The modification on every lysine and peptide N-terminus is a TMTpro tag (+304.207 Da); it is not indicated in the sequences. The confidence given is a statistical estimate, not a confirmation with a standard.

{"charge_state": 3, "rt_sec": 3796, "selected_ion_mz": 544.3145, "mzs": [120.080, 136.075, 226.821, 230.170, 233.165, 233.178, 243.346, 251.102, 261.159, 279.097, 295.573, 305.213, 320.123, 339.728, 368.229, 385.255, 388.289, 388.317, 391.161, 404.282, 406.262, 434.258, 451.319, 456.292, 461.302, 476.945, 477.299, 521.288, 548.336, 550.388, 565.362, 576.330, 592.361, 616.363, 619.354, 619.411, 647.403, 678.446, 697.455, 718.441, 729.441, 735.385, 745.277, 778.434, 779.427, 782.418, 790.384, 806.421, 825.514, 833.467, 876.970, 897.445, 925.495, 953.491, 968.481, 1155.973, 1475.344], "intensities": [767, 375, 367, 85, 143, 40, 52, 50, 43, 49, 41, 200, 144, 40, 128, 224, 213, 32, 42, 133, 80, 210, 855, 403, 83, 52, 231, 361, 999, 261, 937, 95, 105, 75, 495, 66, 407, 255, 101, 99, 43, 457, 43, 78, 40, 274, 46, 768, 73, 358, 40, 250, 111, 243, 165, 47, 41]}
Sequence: ESVN(deam)AFLNK
Conf.: high
Also possible: -
PTMs: deamidation on N4
Molecular formula: C61[13C]14H121N13[15N]4O22
Explained intensity: 54%
Bond coverage: 7 of 8
Precursor neutral mass: 1629.922 Da
Peak labels:
451.319: y1
565.362: y2
678.446: y3
339.728: y3^2+
825.514: y4
434.258: b1
521.288: b2
735.385: b4
806.421: b5
953.491: b6
548.336: y2-NH3
406.262: a1
592.361: a3
925.495: a6
233.165: int FL-CO
261.159: int FL
120.080: F immonium
305.213: cleaved tag

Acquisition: The proteins underwent trypsin digestion. Instrument = Orbitrap Fusion Lumos.